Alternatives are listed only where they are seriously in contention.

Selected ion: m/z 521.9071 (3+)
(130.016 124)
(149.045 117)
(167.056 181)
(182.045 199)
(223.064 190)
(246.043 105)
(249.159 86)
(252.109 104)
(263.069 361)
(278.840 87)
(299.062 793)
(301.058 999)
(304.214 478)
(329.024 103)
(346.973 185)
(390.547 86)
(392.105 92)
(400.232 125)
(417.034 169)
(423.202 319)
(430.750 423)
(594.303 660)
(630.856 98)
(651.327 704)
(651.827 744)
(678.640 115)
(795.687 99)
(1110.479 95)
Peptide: DM[+15.9949]NPDDLRVETSR [high]
PTMs: oxidation on M2
Theoretical neutral mass: 1562.6995 Da
Protein: Slr0765 protein (slr0765, Q55987)
Neutral mass: 1562.699 Da
Fragment annotation: 430.750 = y7^2+ | 594.303 = y10^2+ | 651.327 = y11^2+ | 263.069 = b2 | 651.827 = y11^2+ iso1

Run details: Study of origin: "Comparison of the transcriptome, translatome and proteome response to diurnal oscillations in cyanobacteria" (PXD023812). The sample derives from Synechocystis sp. PCC 6803 substr. GT-I. Recorded for this sample: strain: PCC 6803 substrain GT-I; material: cells; medium: BG-11; setting: turbidostat photobioreactor, artificial day-night light regime, 7% CO2. Protease: trypsin. Instrument and fragmentation method: Q Exactive HF, HCD.